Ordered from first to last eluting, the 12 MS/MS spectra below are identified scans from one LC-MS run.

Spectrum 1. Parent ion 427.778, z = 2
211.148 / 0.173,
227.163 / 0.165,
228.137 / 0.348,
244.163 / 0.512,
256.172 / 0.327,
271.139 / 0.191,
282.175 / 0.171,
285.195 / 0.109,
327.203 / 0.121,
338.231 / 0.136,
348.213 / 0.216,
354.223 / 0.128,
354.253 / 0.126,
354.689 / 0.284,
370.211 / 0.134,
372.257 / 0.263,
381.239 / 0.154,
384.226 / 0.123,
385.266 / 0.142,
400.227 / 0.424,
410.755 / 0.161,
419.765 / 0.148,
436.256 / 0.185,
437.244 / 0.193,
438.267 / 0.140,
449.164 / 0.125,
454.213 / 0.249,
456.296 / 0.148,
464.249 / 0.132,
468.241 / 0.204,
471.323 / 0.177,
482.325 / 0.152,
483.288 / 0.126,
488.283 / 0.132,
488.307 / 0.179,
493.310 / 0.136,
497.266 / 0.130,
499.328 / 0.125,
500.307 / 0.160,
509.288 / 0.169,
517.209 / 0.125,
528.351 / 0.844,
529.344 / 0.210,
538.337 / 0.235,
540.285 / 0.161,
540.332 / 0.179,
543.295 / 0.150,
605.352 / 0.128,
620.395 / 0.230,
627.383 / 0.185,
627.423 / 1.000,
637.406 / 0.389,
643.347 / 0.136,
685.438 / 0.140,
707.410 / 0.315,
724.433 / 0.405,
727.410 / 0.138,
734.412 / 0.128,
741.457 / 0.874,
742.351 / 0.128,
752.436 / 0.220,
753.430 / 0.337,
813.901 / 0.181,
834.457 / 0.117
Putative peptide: LNVGVKPK
Estimated confidence: 0.99
Alternatives: nothing close
Assigned peaks: y6 at 627.42 | y7 at 741.46 | y5 at 528.35 | y2 at 244.16 | y7-NH3 at 724.43 | b2 at 228.14 | y3 at 372.26 | internal-NVG at 271.14 | y4 at 471.32 | b5 at 483.29 | b4 at 384.23 | b3 at 327.20

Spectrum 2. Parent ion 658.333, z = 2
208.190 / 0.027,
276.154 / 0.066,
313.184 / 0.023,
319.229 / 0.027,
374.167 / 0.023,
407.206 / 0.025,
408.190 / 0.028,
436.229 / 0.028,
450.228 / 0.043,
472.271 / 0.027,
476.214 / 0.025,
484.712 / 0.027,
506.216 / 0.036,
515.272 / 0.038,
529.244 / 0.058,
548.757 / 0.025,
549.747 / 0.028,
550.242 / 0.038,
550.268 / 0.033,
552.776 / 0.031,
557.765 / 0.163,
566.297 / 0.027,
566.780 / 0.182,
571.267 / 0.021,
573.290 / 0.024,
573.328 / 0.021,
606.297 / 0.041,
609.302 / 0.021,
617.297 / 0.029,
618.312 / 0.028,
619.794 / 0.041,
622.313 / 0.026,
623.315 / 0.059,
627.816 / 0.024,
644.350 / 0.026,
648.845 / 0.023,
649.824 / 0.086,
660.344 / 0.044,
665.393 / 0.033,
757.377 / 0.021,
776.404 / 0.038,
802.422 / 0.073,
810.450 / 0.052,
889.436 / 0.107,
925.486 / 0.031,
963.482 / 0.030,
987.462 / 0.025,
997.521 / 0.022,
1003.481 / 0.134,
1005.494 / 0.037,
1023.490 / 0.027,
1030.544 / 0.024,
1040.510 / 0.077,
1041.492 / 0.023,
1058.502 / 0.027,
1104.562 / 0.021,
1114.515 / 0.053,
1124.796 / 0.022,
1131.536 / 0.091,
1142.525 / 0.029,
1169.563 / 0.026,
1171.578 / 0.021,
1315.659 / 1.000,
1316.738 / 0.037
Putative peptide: AIQNNLRDDEK
Estimated confidence: 0.99
Alternatives: nothing close
Assigned peaks: parent at 1315.66 | y9-NH3++ at 557.77 | y8 at 1003.48 | y7 at 889.44 | y9 at 1131.54 | parent-NH3++ at 649.82 | b9 at 1040.51 | y2 at 276.15 | y9-NH3 at 1114.52 | b7 at 810.45 | y4 at 506.22 | b8 at 925.49 | b9-NH3 at 1023.49 | b10 at 1169.56 | b3 at 313.18 | y6-H2O at 757.38

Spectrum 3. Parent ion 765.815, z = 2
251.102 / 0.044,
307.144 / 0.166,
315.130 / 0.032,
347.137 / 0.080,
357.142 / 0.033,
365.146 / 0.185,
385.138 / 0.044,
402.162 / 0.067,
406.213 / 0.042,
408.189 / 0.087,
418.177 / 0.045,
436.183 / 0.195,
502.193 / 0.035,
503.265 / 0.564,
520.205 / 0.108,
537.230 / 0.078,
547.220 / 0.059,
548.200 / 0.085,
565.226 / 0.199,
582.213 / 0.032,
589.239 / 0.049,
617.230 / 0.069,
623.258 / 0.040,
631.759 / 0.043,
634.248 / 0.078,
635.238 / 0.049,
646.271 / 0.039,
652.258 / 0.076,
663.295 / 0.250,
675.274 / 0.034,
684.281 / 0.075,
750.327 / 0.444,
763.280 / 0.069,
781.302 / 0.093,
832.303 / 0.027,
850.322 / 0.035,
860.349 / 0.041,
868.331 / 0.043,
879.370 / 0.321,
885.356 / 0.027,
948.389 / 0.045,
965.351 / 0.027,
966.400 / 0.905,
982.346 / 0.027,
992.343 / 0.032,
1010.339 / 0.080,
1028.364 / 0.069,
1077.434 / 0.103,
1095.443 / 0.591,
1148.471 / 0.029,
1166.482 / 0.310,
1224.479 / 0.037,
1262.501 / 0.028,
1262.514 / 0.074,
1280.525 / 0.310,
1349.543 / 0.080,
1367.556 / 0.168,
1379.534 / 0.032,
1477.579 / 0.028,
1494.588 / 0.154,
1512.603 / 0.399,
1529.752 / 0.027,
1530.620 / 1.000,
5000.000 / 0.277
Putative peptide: YSNAESESC(+57.02)PVC(+57.02)K
Estimated confidence: 0.99
Alternatives: nothing close
Assigned peaks: parent at 1530.62 | y8 at 966.40 | y9 at 1095.44 | y4 at 503.27 | y6 at 750.33 | y7 at 879.37 | y10 at 1166.48 | y11 at 1280.53 | y5 at 663.30 | b5 at 565.23 | b4 at 436.18 | b3 at 365.15 | y12 at 1367.56 | y2 at 307.14 | y9-H2O at 1077.43 | b7 at 781.30 | a4 at 408.19 | b5-NH3 at 548.20 | y12-H2O at 1349.54 | b3-H2O at 347.14 | b6-H2O at 634.25 | a5 at 537.23 | b6 at 652.26 | y12++ at 684.28 | y11-H2O at 1262.51 | b9 at 1028.36 | internal-SNAE at 402.16 | b5-H2O at 547.22 | b4-H2O at 418.18 | y8-H2O at 948.39 | b2 at 251.10 | b8 at 868.33 | y11-H2O++ at 631.76 | y3 at 406.21 | y5-NH3 at 646.27 | b11 at 1224.48 | b8-H2O at 850.32 | y12-H2O++ at 675.27 | internal-NAE at 315.13 | y10-H2O at 1148.47

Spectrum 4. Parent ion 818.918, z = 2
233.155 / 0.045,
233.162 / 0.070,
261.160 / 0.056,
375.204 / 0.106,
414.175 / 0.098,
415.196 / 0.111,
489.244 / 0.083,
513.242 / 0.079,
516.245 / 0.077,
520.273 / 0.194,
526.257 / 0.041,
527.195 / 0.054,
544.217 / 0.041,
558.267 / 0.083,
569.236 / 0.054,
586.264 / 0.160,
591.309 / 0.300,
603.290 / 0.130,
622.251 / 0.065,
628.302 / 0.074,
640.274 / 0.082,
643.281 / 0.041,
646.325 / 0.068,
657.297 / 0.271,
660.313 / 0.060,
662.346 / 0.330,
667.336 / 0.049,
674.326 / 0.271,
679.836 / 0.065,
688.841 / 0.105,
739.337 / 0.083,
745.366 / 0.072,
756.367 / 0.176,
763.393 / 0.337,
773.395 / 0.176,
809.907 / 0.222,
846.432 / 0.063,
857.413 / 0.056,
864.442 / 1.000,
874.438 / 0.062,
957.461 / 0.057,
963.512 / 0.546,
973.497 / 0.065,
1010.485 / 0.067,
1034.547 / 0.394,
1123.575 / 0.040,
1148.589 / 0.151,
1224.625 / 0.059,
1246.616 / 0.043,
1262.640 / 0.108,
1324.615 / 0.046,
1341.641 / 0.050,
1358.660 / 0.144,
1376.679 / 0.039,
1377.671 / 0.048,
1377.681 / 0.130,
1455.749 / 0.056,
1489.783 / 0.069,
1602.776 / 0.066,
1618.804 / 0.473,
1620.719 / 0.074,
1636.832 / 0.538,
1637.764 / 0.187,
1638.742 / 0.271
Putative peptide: FINNNAVTTAAGNTTK
Estimated confidence: 0.99
Alternatives: nothing close
Assigned peaks: y9 at 864.44 | y10 at 963.51 | parent at 1636.83 | y11 at 1034.55 | y8 at 763.39 | y7 at 662.35 | y6 at 591.31 | b6-NH3 at 657.30 | b6 at 674.33 | parent-H2O++ at 809.91 | y5 at 520.27 | b7 at 773.40 | b7-NH3 at 756.37 | b5-NH3 at 586.26 | y12 at 1148.59 | y14-H2O at 1358.66 | b5 at 603.29 | y13 at 1262.64 | b3 at 375.20 | y14++ at 688.84 | internal-NNNA at 414.18 | b4 at 489.24 | a2 at 233.16 | y14-H2O++ at 679.84 | y9-H2O at 846.43 | b8 at 874.44 | b2 at 261.16 | b8-NH3 at 857.41 | y14 13C at 1377.67 | y14 at 1376.68

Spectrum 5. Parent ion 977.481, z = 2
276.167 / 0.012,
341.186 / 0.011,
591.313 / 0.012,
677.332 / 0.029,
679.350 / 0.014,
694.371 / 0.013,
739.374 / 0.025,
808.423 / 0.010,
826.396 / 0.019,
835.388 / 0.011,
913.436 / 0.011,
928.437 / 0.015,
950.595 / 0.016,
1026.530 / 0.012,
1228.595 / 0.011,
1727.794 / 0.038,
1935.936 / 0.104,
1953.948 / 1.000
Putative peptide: LINSSSHSSISYSSLDTR
Estimated confidence: 0.90
Alternatives: nothing close
Assigned peaks: parent at 1953.95 | y16 at 1727.79 | b7 at 739.37 | b8 at 826.40 | y8 at 928.44 | b10 at 1026.53 | y5 at 591.31 | y2 at 276.17 | b9 at 913.44

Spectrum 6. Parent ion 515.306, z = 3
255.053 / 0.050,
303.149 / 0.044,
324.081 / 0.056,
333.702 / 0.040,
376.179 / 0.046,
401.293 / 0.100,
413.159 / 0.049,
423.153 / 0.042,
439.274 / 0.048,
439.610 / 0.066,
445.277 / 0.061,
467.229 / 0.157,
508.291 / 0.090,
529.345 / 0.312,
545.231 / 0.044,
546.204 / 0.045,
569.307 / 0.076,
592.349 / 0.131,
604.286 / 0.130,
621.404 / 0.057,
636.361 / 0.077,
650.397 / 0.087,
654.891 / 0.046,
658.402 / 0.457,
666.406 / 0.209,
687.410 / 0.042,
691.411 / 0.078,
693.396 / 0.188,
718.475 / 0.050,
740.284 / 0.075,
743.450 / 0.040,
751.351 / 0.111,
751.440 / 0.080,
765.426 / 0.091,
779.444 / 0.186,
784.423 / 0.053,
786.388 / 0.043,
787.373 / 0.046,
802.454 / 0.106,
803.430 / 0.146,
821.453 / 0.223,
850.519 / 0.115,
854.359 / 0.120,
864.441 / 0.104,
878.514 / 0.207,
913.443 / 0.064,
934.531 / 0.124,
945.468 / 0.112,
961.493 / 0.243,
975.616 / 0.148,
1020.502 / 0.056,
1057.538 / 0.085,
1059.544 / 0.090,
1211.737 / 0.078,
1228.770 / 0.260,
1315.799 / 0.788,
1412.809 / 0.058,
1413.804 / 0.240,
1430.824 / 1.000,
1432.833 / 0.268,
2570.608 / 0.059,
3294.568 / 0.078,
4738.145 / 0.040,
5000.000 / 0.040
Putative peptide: IDSPRPLVHQLIR
Estimated confidence: 0.99
Alternatives: nothing close
Assigned peaks: y12 at 1430.82 | y11 at 1315.80 | y11++ at 658.40 | y4 at 529.35 | y10 at 1228.77 | y12-NH3 at 1413.80 | y5 at 666.41 | b8 at 878.51 | b7 at 779.44 | y8 at 975.62 | a8 at 850.52 | y3 at 401.29 | b9++ at 508.29 | y10-NH3 at 1211.74 | b5 at 569.31 | y11+++ 13C at 439.61 | y12-H2O at 1412.81 | y11+++ at 439.27 | y5++ at 333.70

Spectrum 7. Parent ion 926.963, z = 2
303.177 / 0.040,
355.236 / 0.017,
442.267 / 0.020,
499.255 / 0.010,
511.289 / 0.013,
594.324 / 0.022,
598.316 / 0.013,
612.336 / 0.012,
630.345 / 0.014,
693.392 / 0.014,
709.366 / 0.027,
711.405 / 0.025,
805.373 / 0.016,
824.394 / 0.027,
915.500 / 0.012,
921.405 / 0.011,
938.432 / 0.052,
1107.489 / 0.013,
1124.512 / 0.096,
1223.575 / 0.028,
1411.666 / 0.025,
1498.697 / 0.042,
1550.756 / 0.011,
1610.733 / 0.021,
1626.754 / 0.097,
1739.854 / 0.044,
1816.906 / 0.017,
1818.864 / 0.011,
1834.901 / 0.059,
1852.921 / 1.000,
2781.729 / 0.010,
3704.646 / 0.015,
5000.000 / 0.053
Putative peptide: ILQSSTVWNDYKDQR
Estimated confidence: 0.99
Alternatives: nothing close
Assigned peaks: parent at 1852.92 | y13 at 1626.75 | y8 at 1124.51 | y7 at 938.43 | y14 at 1739.85 | y12 at 1498.70 | y2 at 303.18 | y9 at 1223.58 | y5 at 709.37 | y6 at 824.39 | b7-H2O at 711.41 | y11 at 1411.67 | b4 at 442.27 | b3 at 355.24 | y13-NH3++ at 805.37 | b6 at 630.35 | b5-H2O at 511.29 | y8-NH3 at 1107.49 | b6-H2O at 612.34 | b8 at 915.50 | y7-NH3 at 921.41 | b13 at 1550.76

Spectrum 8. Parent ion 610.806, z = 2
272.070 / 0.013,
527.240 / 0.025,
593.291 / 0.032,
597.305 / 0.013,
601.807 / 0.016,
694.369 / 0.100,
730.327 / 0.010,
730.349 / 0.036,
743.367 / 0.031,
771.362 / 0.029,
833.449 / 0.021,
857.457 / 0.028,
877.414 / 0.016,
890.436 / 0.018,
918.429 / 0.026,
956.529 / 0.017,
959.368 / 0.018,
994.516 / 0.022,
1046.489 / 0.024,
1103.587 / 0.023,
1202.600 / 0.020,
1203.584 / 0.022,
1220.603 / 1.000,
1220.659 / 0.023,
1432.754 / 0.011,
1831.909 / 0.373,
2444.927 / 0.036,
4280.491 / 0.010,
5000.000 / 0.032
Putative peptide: (-17.03)-QC(+57.02)VRPFFQR
Estimated confidence: 0.90
Alternatives: nothing close
Assigned peaks: parent at 1220.60 | y5 at 694.37 | a6 at 743.37 | b6 at 771.36 | b7 at 918.43 | b4 at 527.24 | b8 at 1046.49 | y6-NH3 at 833.45 | a7 at 890.44 | b2 at 272.07

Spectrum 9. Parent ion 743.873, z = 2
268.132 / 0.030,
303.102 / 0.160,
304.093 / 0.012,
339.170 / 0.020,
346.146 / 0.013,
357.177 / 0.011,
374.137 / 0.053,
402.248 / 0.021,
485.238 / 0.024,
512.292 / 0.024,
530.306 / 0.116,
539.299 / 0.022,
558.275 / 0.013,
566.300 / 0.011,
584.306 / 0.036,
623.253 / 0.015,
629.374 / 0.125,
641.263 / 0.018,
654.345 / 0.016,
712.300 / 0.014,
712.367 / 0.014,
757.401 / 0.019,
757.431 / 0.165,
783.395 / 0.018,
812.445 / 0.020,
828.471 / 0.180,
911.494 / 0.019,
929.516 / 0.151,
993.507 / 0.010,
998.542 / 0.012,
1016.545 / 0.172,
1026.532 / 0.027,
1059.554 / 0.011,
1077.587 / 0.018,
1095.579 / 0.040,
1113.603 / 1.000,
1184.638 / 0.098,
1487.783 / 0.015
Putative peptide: (+42.01)-MEAPSTAQVQQVR
Estimated confidence: 0.99
Alternatives: nothing close
Assigned peaks: y10 at 1113.60 | y7 at 828.47 | y9 at 1016.55 | y6 at 757.43 | b2 at 303.10 | y8 at 929.52 | y5 at 629.37 | y4 at 530.31 | y11 at 1184.64 | b3 at 374.14 | y11-NH3++ at 584.31 | y4-H2O at 512.29 | internal-PSTAQ at 485.24 | y3 at 402.25 | b6-H2O at 641.26 | b7-H2O at 712.30 | a3 at 346.15 | y9-H2O at 998.54 | internal-APST at 357.18

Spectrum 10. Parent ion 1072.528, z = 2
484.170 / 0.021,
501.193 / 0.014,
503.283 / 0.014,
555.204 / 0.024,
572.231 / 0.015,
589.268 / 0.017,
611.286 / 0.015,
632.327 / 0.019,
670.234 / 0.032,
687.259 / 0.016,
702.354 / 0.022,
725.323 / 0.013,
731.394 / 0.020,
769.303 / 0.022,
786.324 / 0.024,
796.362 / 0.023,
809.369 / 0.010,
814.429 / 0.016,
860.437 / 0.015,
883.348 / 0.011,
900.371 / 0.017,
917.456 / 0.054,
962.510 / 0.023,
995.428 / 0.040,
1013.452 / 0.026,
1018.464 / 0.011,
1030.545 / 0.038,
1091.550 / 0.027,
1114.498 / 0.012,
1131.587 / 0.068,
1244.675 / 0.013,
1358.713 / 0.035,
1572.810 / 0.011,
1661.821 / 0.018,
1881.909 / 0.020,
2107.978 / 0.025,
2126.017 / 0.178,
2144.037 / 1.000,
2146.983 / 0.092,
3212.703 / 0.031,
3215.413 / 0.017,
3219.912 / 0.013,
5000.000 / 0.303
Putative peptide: YVGYQNAGTVEFLLDNQGR
Estimated confidence: 0.90
Alternatives: nothing close
Assigned peaks: parent at 2144.04 | y9 at 1091.55 | y8 at 962.51 | b7 at 796.36 | y6 at 702.35 | y17 at 1881.91 | y15 at 1661.82 | y5 at 589.27 | b5 at 611.29 | b6 at 725.32

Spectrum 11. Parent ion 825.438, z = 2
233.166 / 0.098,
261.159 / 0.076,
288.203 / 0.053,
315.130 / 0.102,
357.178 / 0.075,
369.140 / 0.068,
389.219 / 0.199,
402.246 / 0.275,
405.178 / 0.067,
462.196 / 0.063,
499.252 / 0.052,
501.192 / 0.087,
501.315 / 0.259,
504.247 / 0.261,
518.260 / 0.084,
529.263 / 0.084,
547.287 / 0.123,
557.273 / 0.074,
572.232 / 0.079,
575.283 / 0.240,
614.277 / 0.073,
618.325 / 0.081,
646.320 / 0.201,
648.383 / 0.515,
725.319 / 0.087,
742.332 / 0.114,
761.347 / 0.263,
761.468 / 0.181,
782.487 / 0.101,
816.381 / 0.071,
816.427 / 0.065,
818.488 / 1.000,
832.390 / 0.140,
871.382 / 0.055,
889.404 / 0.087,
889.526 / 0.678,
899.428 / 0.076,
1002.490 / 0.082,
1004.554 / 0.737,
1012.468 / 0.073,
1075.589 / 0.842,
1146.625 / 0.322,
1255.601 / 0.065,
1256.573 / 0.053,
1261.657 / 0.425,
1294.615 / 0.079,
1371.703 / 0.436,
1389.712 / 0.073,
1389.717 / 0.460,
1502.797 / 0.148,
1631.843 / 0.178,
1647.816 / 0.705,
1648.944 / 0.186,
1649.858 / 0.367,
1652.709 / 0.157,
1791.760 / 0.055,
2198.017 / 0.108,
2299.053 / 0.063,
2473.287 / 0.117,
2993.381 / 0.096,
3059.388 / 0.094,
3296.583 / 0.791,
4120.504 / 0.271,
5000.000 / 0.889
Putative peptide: FLQDAADAGLFVNLR
Estimated confidence: 0.99
Alternatives: nothing close
Assigned peaks: y7 at 818.49 | y10 at 1075.59 | y9 at 1004.55 | y8 at 889.53 | y5 at 648.38 | y13-H2O at 1371.70 | y12 at 1261.66 | parent at 1649.86 | y11 at 1146.63 | y3 at 402.25 | b7 at 761.35 | b4 at 504.25 | y4 at 501.32 | b5 at 575.28 | b6 at 646.32 | b3 at 389.22 | y6 at 761.47 | y14 at 1502.80 | b8 at 832.39 | a5 at 547.29 | internal-QDA at 315.13 | a2 at 233.17 | b9 at 889.40 | b10 at 1002.49 | a6 at 618.33 | b2 at 261.16 | internal-LQD at 357.18 | b5-H2O at 557.27 | y13 at 1389.71 | parent-H2O++ at 816.43 | y2 at 288.20

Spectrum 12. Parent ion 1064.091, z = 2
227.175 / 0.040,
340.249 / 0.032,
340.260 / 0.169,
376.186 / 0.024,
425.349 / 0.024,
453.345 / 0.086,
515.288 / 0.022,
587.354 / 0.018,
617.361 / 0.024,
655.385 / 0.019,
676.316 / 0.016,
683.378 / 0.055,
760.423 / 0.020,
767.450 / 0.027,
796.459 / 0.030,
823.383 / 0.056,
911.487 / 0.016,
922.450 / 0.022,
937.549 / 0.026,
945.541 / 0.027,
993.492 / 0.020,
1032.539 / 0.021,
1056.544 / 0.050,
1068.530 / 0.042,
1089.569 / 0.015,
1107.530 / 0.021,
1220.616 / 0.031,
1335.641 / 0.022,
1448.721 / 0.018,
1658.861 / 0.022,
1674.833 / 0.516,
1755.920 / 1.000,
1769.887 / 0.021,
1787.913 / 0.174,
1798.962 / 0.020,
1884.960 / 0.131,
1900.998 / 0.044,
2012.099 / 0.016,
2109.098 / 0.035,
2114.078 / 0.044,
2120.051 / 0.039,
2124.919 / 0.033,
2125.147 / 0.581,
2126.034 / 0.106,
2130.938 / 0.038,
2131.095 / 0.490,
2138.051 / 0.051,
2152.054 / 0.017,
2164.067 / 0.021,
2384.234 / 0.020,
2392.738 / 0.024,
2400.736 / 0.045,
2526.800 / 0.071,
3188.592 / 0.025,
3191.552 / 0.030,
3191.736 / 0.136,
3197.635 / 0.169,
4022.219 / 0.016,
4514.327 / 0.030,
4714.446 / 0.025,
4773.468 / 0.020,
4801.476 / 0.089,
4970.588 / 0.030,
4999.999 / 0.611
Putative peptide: IIILPGC(+57.02)GINMTNLESILR
Estimated confidence: 0.90
Alternatives: nothing close
Assigned peaks: y15 at 1674.83 | y16 at 1787.91 | b3 at 340.26 | b4 at 453.35 | y17 at 1901.00 | b2 at 227.18 | y8 at 945.54 | b7 at 767.45 | b9 at 937.55 | a4 at 425.35 | y5 at 617.36

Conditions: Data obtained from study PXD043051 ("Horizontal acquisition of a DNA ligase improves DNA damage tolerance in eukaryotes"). The sample analysed here came from Adineta vaga. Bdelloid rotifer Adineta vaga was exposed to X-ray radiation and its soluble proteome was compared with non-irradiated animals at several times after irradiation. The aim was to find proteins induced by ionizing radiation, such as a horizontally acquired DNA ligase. Sample conditions: material: whole animal soluble protein extract. Protease for the digest: trypsin. Instrument of acquisition: timsTOF Pro.